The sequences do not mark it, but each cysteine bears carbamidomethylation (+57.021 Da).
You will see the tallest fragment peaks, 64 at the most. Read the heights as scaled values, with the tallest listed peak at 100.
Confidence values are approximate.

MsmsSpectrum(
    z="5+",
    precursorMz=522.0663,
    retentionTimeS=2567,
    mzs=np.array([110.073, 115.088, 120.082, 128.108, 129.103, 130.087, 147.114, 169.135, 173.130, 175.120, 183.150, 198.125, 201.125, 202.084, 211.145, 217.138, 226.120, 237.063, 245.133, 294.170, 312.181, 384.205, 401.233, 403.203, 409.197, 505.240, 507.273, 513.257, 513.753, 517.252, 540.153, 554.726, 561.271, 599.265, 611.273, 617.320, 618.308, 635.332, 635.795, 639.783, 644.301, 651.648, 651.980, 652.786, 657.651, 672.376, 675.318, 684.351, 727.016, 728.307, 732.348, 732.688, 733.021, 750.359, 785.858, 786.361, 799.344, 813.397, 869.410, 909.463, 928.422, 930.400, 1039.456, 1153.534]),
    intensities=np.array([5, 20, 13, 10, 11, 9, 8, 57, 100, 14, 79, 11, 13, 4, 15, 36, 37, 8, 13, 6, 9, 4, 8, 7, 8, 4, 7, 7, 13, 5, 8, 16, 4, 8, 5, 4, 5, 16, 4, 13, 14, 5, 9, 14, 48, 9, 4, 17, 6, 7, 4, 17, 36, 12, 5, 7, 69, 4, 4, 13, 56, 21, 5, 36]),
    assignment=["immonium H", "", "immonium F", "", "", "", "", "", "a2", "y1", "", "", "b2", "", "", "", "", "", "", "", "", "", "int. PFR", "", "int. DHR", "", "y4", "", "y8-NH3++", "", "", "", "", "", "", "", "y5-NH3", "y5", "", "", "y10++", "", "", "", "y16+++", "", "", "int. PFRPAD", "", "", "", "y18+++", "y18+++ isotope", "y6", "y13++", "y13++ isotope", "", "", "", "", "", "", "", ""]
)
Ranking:
  SIPIPQPFRPADEDHRN[Deamidated]QFGQR - 0.85
Mods: deamidation on N17; Monoisotopic mass: 2605.2786 Da; Explained intensity: 34%; Cleavages seen: 9 of 21; Species: Homo sapiens; Observed mass: 2605.295 Da

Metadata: Sampled organism(s): Homo sapiens. Proteins were subjected to digestion with trypsin. For these spectra the fragmentation method was HCD.